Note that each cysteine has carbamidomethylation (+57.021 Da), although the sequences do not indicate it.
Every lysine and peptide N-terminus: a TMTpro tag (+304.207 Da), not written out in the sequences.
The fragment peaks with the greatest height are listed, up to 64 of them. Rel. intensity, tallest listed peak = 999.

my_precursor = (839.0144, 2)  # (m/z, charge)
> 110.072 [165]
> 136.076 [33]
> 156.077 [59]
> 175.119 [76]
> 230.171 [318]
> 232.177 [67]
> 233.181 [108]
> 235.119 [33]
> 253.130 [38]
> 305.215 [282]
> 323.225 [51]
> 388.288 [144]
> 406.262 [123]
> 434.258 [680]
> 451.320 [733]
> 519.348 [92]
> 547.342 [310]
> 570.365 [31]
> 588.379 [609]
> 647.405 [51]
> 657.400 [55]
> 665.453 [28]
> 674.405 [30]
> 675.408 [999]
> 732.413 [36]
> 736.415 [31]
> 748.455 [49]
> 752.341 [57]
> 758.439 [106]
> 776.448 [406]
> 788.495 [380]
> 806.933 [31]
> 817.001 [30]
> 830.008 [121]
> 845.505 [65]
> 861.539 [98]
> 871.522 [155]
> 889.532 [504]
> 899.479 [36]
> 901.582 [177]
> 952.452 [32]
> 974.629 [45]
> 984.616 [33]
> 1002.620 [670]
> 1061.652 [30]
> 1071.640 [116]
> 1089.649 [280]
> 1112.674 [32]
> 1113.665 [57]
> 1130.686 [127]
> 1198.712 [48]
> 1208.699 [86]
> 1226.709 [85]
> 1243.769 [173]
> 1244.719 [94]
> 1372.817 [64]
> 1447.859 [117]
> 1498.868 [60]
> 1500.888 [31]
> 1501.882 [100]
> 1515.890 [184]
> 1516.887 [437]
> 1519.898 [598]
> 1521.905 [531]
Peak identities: 451.320 (y1), 588.379 (y2), 788.495 (y4), 901.582 (y5), 1130.686 (y7), 1243.769 (y8), 434.258 (b1), 547.342 (b2), 776.448 (b4), 889.532 (b5), 1002.620 (b6), 1089.649 (b7), 1226.709 (b8), 570.365 (y2-H2O), 657.400 (y3-H2O), 1112.674 (y7-H2O), 1113.665 (y7-NH3), 758.439 (b4-H2O), 871.522 (b5-H2O), 1071.640 (b7-H2O), 1208.699 (b8-H2O), 406.262 (a1), 519.348 (a2), 647.405 (a3), 748.455 (a4), 861.539 (a5), 1061.652 (a7), 1198.712 (a8), 830.008 (parent-H2O 2+), 110.072 (imm(H)), 305.215 (intact tag)
Interpretation: EIQTLLSHK
P(correct): 99%
Modified residues: only the fixed ones | Precursor mass error: +1.5 ppm | Explained intensity: 60% | Cleavages seen: 7 of 8 | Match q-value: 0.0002 | Species: Homo sapiens | Precursor neutral mass: 1676.014 Da

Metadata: Experimental condition: organism: Homo sapiens; influenza A virus; strain: A549; material: cells; fraction: F14. Digestion of the proteins employed trypsin. Fragmentation: HCD.